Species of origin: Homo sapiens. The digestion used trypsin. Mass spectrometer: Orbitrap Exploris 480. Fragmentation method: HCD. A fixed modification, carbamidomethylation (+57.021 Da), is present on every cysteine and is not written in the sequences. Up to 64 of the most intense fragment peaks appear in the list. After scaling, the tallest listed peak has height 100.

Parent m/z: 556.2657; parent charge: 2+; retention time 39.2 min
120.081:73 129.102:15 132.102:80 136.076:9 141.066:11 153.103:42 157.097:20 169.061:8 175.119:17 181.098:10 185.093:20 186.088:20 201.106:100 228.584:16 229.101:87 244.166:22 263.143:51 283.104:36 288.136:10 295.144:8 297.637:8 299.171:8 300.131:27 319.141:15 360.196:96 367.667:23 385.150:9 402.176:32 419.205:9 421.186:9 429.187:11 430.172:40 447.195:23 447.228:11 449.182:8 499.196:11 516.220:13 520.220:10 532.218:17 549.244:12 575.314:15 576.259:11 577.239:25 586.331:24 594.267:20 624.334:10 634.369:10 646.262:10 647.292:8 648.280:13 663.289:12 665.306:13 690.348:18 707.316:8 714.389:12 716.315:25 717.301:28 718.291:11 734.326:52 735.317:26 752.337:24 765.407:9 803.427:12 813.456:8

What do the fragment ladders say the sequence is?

Precursor m/z 556.2657 at 2+ works out to 1110.517 Da neutral mass.

From a start of water plus a proton (19.018), the y ions read from the C-terminal end:
y1 132.102: +113.084 = L/I
y2 263.143: +131.041 = M
y3 360.196: +97.053 = P
y4 447.228: +87.032 = S
Remainder from the last y ion to MH+: 664.30 = residues not identified by this step

The b series is read from the N-terminus and starts from a proton (1.007):
b2 186.088: +185.081 = possibly A + N, or G + Q
b3 300.131: +114.043 = N
b4 447.195: +147.064 = F
b5 594.267: +147.072 = F
b6 665.306: +71.039 = A
b7 752.337: +87.031 = S
Delta mass, final b ion to full peptide (MH+ minus water): 341.18 = residues not identified by this step

Sequence with mass gaps: [185.081]NFFASPML. L stands for leucine or isoleucine, which have the same mass.

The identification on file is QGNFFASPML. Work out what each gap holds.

185.081 = QG (calculated 185.080)
Peptide mass: 1110.517 Da (calculated).

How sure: almost certain
Assigned peaks:
y1+ 132.102
y2+ 263.143
y3+ 360.196
y4+ 447.228
b2+ 186.088
b3+ 300.131
b4+ 447.195
b5+ 594.267
b6+ 665.306
b7+ 752.337
b2-NH3+ 169.061
b3-NH3+ 283.104
b4-H2O+ 429.187
b4-NH3+ 430.172
b5-H2O+ 576.259
b5-NH3+ 577.239
b6-H2O+ 647.292
b6-NH3+ 648.280
b7-H2O+ 734.326
b7-NH3+ 735.317
a4+ 419.205
internal SP-CO 157.097
internal SP 185.093
internal PM-CO 201.106
internal PM 229.101
internal FF 295.144
internal GNF 319.141
imm. F 120.081